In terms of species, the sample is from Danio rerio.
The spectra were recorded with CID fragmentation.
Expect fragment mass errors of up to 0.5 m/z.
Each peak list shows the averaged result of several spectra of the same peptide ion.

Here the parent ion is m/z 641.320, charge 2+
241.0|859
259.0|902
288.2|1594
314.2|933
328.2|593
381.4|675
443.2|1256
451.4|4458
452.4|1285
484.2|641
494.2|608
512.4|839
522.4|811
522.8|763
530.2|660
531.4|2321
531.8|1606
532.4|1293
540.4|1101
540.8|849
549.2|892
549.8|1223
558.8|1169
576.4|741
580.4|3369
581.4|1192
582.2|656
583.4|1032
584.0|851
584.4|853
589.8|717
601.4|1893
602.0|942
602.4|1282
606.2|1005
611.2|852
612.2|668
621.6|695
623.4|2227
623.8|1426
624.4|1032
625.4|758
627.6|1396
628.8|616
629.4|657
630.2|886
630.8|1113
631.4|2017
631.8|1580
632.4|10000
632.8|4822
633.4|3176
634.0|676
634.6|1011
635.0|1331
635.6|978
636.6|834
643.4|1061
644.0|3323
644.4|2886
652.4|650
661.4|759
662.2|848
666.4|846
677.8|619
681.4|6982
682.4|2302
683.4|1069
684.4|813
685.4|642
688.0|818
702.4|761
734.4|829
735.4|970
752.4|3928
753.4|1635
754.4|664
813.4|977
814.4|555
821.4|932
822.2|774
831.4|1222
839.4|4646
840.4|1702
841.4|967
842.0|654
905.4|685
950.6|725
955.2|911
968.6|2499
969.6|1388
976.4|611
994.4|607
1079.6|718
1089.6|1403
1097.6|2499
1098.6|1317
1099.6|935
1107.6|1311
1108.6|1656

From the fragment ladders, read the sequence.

The precursor's neutral mass is 1280.625 Da, given m/z 641.320 and charge 2+.

y-ion series, C-terminus onward, starting at 19.018 (water plus a proton):
y2 288.2: +269.2 = possibly L/I + R
y3 451.4: +163.2 = Y
y4 580.4: +129.0 = E
y5 681.4: +101.0 = T
y6 752.4: +71.0 = A
y7 839.4: +87.0 = S
y8 968.6: +129.2 = E
y9 1097.6: +129.0 = E
Subtract the last y ion from the whole peptide (MH+): 184.0 = possibly A + L/I, or P + S

From a start of one proton (1.007), the b ions read from the N-terminal end:
b(n) 314.2: +313.2 = an unresolved gap
b(n) 443.2: +129.0 = E
b(n) 530.2: +87.0 = S
b(n) 601.4: +71.2 = A
b(n) 702.4: +101.0 = T
b(n) 831.4: +129.0 = E
b(n) 994.4: +163.0 = Y
b(n) 1107.6: +113.2 = L/I
What is left from the last b ion to MH+ less water: 156.0 = R

Reading, N- to C-terminus: <184.0>EESATEYLR (unresolved stretches are given as masses). Leu and Ile weigh the same, so both are written L.

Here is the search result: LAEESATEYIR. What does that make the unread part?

- LA: calculated 184.121, observed 184.0
The peptide's calculated mass is 1280.625 Da.

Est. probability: 99%
Matched peaks: 288.2 [y2] | 314.2 [b3] | 443.2 [b4] | 451.4 [y3] | 452.4 [y3+i] | 512.4 [b5-H2O] | 530.2 [b5] | 580.4 [y4] | 581.4 [y4+i] | 583.4 [b6-H2O] | 601.4 [b6] | 632.4 [precursor-H2O^2] | 681.4 [y5] | 682.4 [y5+i] | 702.4 [b7] | 752.4 [y6] | 753.4 [y6+i] | 813.4 [b8-H2O] | 814.4 [b8-H2O+i] | 831.4 [b8] | 839.4 [y7] | 840.4 [y7+i] | 950.6 [y8-H2O] | 968.6 [y8] | 969.6 [y8+i] | 976.4 [b9-H2O] | 994.4 [b9] | 1089.6 [b10-H2O] | 1097.6 [y9] | 1098.6 [y9+i] | 1107.6 [b10]